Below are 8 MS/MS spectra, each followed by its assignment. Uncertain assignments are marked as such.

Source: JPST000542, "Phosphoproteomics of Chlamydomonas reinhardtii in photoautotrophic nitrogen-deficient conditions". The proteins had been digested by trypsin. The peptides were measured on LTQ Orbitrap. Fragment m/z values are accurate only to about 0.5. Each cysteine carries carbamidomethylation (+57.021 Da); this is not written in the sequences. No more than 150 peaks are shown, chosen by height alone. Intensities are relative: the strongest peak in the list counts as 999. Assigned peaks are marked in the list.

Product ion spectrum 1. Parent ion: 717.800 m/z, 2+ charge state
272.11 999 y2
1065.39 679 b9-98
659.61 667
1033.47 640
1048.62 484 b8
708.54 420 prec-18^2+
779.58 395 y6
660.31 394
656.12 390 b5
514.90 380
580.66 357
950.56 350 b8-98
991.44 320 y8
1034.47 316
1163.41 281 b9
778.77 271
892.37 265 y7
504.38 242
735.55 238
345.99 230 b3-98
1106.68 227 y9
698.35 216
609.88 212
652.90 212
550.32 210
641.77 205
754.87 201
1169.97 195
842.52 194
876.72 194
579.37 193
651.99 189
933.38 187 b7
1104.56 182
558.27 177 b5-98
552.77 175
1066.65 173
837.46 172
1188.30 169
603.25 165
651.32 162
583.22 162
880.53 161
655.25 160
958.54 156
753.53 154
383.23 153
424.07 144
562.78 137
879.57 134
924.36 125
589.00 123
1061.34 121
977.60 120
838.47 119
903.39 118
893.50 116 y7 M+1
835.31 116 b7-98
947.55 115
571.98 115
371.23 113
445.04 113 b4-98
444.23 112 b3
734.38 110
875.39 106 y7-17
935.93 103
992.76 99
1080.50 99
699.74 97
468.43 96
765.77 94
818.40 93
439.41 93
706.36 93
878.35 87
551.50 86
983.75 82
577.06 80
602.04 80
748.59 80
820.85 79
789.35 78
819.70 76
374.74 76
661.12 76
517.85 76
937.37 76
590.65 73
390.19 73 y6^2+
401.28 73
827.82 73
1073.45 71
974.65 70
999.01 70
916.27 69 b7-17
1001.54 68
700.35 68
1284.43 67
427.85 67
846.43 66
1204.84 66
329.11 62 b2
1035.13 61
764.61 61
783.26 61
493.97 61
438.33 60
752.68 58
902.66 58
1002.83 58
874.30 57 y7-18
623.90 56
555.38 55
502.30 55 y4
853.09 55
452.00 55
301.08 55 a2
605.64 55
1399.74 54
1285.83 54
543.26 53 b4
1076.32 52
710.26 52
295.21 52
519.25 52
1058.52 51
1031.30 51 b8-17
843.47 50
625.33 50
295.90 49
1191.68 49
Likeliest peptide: T[+79.9663]FDVINYDDPR
Reliability: confident, 99%
Other contenders: none

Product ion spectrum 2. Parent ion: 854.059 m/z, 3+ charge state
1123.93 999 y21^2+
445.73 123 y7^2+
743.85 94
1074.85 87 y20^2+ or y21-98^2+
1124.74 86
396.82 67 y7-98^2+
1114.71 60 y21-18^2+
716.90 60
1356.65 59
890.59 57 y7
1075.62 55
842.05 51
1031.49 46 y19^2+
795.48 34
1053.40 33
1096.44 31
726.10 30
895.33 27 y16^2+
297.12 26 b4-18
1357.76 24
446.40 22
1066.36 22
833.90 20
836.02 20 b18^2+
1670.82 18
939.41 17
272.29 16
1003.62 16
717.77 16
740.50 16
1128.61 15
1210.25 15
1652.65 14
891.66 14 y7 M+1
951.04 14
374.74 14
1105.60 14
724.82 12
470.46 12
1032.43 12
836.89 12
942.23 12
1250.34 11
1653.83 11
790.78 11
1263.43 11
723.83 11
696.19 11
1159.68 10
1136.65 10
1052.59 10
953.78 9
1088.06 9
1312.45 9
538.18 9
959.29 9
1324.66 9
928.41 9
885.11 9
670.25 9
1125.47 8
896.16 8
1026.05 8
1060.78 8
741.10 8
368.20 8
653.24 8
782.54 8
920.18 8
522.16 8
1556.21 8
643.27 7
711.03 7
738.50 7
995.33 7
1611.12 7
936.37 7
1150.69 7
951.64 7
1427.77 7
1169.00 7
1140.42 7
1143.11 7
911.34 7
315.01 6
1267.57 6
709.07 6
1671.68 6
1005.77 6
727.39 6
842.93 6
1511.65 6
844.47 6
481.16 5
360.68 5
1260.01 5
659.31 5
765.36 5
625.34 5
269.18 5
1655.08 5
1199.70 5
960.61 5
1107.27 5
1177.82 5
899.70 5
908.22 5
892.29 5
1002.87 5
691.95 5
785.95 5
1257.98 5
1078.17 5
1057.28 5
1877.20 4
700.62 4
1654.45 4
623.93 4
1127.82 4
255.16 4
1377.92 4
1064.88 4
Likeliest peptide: AATAPSGSENGAVAIEEDPRPTS[+79.9663]PR
Reliability: leaning, 75%
Other contenders: AATAPSGSENGAVAIEEDPRPT[+79.9663]SPR (doubtful, 15%)
The peaks do not settle the modification site.

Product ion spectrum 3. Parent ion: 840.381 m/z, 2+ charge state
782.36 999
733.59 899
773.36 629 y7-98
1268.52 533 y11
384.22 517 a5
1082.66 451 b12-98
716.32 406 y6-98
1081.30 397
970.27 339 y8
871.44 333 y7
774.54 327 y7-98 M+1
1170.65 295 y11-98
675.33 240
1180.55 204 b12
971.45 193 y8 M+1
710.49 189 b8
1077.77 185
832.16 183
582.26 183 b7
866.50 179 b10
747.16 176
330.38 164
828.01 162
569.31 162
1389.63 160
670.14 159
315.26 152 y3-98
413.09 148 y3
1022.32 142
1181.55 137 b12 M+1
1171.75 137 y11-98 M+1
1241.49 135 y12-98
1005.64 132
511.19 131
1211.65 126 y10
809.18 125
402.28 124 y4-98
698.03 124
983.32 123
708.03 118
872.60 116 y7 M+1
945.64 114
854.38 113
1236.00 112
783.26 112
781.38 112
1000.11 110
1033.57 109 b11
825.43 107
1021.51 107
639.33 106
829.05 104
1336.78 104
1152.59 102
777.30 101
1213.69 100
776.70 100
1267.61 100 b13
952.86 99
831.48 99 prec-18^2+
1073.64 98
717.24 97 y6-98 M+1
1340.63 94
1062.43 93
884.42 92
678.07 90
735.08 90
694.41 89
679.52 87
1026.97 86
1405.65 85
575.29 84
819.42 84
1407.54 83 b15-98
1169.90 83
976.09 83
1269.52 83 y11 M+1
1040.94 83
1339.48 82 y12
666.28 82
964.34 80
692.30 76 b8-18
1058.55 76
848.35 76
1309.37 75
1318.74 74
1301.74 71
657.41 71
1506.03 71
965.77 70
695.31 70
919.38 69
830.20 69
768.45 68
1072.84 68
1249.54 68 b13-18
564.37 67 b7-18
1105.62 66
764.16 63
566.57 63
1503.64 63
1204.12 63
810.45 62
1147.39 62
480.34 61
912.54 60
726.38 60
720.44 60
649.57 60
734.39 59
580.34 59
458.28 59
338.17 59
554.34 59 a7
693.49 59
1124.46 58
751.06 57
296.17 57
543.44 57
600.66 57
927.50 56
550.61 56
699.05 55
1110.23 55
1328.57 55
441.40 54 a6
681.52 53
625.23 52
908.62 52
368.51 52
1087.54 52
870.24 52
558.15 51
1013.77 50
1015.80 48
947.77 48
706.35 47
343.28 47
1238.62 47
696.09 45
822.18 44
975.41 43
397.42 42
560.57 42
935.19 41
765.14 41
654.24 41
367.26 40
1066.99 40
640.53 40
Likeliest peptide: LGGLAGLQVGS[+79.9663]FSS[+79.9663]AR
Reliability: fairly confident, 85%
Other contenders: LGGLAGLQVGS[+79.9663]FS[+79.9663]SAR (doubtful, 10%)
The peaks do not settle the modification site.

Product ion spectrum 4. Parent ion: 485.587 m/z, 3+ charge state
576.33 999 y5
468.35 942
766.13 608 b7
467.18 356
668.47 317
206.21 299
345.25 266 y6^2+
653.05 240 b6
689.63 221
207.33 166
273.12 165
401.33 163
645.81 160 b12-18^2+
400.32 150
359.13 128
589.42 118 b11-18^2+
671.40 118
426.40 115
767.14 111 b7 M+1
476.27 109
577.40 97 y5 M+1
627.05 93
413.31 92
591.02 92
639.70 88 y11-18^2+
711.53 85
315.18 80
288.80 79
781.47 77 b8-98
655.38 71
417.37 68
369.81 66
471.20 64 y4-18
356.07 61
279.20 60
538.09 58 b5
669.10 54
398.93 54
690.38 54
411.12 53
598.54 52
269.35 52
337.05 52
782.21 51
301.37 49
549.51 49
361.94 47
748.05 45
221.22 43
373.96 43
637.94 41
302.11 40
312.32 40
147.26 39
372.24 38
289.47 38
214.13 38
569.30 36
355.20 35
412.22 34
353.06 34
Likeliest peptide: SAS[+79.9663]LVDIISQTLK
Reliability: tentative, 50%
Other contenders: S[+79.9663]ASLVDIISQTLK (tentative, 40%)
The peaks do not settle the modification site.

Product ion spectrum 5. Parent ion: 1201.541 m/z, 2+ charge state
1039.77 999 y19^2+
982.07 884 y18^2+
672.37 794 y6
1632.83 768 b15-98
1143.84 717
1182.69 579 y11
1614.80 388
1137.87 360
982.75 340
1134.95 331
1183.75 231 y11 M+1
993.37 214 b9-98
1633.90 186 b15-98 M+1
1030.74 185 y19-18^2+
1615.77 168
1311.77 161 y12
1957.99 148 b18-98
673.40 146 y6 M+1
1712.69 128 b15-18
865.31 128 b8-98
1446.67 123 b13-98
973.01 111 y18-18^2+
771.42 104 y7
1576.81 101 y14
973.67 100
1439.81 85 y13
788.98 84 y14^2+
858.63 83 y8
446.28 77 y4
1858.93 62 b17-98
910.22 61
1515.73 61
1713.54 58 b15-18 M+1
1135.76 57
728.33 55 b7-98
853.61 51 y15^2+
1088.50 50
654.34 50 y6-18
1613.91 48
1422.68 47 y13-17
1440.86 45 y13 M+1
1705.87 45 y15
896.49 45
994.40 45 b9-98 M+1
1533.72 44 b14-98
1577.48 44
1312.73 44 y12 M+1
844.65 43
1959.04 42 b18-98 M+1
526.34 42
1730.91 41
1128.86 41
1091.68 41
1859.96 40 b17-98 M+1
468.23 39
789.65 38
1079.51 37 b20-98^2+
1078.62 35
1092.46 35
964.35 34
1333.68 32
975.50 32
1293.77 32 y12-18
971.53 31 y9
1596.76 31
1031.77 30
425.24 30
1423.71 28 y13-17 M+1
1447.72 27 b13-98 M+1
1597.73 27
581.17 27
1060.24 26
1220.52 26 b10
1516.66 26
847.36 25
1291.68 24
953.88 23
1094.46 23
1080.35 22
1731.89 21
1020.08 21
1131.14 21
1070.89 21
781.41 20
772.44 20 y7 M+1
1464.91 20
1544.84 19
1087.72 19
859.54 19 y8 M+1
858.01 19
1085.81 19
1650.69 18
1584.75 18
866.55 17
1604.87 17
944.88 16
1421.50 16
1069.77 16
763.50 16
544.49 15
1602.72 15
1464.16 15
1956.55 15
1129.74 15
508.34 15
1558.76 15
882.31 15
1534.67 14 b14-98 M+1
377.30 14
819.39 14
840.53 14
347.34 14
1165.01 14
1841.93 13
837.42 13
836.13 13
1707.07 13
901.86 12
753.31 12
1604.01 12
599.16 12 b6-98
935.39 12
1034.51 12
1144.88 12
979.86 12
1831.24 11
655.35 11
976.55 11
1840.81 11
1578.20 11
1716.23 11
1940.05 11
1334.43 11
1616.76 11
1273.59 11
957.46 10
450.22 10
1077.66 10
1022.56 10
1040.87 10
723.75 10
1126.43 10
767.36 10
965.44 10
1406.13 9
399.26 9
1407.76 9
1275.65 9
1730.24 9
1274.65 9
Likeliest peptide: [+42.0106]-S[+79.9663]DDGSIEHQEPNLSVPEVVTK
Reliability: fairly confident, 95%
Other contenders: [+42.0106]-SDDGS[+79.9663]IEHQEPNLSVPEVVTK (doubtful, 5%)
The peaks do not settle the modification site.

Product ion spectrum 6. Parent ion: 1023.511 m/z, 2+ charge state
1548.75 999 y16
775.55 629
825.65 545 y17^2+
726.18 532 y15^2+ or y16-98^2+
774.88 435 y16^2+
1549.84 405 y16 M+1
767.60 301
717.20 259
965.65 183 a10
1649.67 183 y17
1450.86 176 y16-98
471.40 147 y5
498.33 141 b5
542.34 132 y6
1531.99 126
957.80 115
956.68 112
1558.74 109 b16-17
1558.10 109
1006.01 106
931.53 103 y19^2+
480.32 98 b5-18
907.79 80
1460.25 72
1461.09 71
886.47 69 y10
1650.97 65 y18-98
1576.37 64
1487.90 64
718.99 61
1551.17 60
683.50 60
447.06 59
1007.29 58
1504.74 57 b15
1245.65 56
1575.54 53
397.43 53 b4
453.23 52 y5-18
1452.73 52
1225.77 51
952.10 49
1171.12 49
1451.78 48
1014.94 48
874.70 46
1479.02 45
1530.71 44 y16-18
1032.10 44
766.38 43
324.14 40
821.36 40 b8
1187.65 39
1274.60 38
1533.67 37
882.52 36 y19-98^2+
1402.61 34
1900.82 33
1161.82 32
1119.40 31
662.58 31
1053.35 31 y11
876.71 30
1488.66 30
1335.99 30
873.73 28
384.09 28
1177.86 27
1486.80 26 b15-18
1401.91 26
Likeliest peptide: ALLVTPPEATS[+79.9663]ESGAAPAGVK
Reliability: leaning, 80%
Other contenders: ALLVTPPEATSES[+79.9663]GAAPAGVK (doubtful, 10%); ALLVTPPEAT[+79.9663]SESGAAPAGVK (doubtful, 5%)
The peaks do not settle the modification site.

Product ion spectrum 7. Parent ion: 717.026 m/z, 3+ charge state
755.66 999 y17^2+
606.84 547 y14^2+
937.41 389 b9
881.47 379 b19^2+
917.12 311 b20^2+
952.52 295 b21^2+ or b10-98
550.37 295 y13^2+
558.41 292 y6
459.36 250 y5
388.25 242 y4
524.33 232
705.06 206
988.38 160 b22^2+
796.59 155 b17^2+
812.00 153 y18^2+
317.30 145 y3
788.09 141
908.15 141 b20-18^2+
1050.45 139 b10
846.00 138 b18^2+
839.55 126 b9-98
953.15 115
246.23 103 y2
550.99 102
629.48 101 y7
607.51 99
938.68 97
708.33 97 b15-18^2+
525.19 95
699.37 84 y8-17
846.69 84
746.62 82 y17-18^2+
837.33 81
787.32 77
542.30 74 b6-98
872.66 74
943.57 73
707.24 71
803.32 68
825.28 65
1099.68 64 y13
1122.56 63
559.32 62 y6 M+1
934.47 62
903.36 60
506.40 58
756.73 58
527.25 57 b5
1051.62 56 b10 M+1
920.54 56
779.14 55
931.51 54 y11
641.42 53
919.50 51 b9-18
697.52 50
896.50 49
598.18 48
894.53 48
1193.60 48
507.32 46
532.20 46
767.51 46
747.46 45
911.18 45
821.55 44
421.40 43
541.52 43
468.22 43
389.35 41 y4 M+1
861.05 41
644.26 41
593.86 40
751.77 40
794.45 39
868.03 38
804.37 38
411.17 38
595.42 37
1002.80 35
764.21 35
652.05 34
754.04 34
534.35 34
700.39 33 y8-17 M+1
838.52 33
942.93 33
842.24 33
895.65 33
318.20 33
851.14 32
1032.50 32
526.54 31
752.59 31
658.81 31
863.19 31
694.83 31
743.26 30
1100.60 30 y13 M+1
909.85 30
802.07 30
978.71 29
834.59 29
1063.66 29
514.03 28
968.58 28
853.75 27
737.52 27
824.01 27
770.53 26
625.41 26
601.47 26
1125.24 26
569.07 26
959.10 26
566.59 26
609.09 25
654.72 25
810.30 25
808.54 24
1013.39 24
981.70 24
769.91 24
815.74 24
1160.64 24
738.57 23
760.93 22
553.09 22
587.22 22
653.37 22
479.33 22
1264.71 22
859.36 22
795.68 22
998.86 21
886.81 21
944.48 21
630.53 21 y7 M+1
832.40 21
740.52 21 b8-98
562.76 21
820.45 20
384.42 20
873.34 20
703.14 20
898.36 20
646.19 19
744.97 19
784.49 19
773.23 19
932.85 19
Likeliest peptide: GSSS[+79.9663]QLPTVLPAGASSAVAAAAR
Reliability: tentative, 45%
Other contenders: GSS[+79.9663]SQLPTVLPAGASSAVAAAAR (doubtful, 25%); GS[+79.9663]SSQLPTVLPAGASSAVAAAAR (doubtful, 25%)
The peaks do not settle the modification site.

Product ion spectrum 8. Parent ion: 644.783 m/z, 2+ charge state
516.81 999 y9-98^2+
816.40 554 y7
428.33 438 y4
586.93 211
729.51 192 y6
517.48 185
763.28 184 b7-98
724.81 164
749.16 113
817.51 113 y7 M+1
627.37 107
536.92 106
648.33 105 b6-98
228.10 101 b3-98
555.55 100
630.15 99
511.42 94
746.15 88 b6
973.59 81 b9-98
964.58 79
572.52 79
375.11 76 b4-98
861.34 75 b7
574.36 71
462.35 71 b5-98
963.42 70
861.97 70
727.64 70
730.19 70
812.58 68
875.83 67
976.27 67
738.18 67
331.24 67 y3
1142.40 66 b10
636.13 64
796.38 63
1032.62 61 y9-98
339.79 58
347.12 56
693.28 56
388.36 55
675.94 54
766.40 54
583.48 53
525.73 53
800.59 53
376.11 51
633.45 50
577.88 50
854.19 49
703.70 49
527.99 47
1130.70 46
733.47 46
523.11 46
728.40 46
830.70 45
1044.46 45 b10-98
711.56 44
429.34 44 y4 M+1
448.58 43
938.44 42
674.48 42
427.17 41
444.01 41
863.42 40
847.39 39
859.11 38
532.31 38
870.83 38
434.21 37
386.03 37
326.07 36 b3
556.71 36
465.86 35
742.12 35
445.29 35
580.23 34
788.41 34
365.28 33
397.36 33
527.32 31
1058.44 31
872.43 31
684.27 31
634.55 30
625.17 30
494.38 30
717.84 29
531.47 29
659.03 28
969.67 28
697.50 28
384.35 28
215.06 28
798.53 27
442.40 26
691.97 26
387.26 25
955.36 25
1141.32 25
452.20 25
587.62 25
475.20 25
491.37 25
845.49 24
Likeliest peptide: SAS[+79.9663]FSWDPLAK
Reliability: leaning, 80%
Other contenders: S[+79.9663]ASFSWDPLAK (doubtful, 15%)
The peaks do not settle the modification site.